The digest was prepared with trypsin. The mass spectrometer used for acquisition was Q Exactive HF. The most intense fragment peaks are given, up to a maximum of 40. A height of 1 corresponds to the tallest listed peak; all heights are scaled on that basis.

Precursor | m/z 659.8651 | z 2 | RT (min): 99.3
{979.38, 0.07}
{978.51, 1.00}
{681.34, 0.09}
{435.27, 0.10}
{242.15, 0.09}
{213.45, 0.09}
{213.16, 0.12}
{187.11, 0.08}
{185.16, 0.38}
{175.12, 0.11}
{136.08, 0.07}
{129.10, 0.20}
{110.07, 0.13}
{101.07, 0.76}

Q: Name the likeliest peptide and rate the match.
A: VLQPSLMDFLR
Confidence: confident
Also possible: nothing close

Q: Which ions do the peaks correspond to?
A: 101.07 -> imm(Q), 175.12 -> y1, 185.16 -> a2, 213.16 -> b2, 242.15 -> internal-LQ, 435.27 -> y3, 681.34 -> y5, 978.51 -> y8

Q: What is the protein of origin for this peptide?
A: Flagellin (F6W70_14120, A0AAD3ZY23, Microbacterium maritypicum), residues 283 to 293 (shared; other genes: 2).

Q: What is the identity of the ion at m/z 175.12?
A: m/z 175.12 corresponds to y1, i.e. the last residue (R), charge 1+.

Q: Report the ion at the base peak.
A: Identity of m/z 978.51: y8 - the last 8 residues (PSLMDFLR), charge 1+.